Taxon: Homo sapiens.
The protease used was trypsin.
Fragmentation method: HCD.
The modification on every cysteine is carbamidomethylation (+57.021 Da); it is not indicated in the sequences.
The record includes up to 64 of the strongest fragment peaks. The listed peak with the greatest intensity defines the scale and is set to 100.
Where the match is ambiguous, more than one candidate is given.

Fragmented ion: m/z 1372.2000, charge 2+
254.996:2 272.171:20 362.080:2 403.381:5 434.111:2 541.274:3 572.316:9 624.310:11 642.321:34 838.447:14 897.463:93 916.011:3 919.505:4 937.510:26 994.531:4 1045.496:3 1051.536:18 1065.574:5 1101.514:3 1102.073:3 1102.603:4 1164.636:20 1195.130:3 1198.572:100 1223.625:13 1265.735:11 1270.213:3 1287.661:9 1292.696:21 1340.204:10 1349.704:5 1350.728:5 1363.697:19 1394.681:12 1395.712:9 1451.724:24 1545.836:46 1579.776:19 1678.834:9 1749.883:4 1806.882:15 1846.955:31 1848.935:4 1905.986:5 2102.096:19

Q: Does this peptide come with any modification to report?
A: Yes. Reportable: oxidation on M21.

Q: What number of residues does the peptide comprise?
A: 29 residues long.

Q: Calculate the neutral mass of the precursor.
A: M = (m/z − 1.00728) × 2 = 2742.385 Da.

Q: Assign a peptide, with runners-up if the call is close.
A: AVQGGGATPVVGAVQGPVPGM[Oxidation]PPMTQAPR
Confidence in the match: near certain

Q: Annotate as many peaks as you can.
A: 272.171 y2, 541.274 b7, 572.316 y5, 624.310 b8-H2O, 642.321 b8, 838.447 b10, 897.463 y8, 919.505 b11-H2O, 937.510 b11, 994.531 b12, 1051.536 y21++, 1065.574 b13, 1101.514 y10, 1102.073 y22++, 1164.636 b14, 1198.572 y11, 1292.696 b15, 1340.204 p-CH4SO++, 1349.704 b16, 1363.697 p-NH3++, 1394.681 y13, 1451.724 y14, 1545.836 b18, 1579.776 y15, 1678.834 y16, 1749.883 y17, 1806.882 y18, 1846.955 b21, 1905.986 y19, 2102.096 y21

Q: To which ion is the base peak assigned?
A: Ion y11 is the peak at m/z 1198.572: the last 11 residues (PGMPPMTQAPR), charge 1+.

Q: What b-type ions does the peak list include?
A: b7, b8, b10, b11, b12, b13, b14, b15, b16, b18 and b21.

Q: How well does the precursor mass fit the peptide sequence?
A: The deviation from the calculated m/z of 1372.2045 is -3.3 ppm.